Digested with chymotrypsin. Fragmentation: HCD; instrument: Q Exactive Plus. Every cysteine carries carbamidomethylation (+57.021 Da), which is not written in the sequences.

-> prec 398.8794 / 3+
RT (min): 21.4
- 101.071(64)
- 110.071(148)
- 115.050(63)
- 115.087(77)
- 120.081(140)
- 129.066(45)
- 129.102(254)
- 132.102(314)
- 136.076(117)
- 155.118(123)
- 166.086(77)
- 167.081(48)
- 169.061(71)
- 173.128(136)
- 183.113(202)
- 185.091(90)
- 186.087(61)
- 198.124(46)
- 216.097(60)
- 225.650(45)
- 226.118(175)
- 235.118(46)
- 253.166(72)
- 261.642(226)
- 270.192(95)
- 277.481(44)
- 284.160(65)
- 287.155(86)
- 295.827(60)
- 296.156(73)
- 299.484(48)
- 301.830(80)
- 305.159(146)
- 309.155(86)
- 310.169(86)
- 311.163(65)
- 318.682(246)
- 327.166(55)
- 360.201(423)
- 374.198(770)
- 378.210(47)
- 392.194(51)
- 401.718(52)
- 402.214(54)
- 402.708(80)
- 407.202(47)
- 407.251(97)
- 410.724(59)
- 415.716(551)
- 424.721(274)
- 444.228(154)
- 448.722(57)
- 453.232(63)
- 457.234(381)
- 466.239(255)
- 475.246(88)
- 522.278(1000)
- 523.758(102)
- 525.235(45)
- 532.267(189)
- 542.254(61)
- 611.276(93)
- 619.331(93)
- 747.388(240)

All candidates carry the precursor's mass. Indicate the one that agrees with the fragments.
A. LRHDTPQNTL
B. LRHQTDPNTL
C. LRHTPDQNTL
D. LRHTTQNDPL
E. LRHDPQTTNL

Candidate E, LRHDPQTTNL. A count of matched b and y ions gives 8 for A, 6 for B, 6 for C, 4 for D and 12 for E.

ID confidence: confident, 99%
Annotation: 522.278 b4 | 374.198 b6++ | 415.716 b7-H2O++ | 132.102 y1 | 424.721 b7++ | 466.239 b8-H2O++ | 747.388 b6 | 261.642 b4++ | 532.267 b9++ | 226.118 internal-PQ | 110.071 imm H | 523.758 b9-NH3++ | 407.251 b3 | 270.192 b2 | 619.331 b5 | 475.246 b8++ | 310.169 b5++ | 309.155 internal-PQT-H2O | 253.166 b2-NH3 | 101.071 imm Q | 542.254 internal-PQTTN | 216.097 internal-TN | 327.166 internal-PQT | 198.124 internal-PQ-CO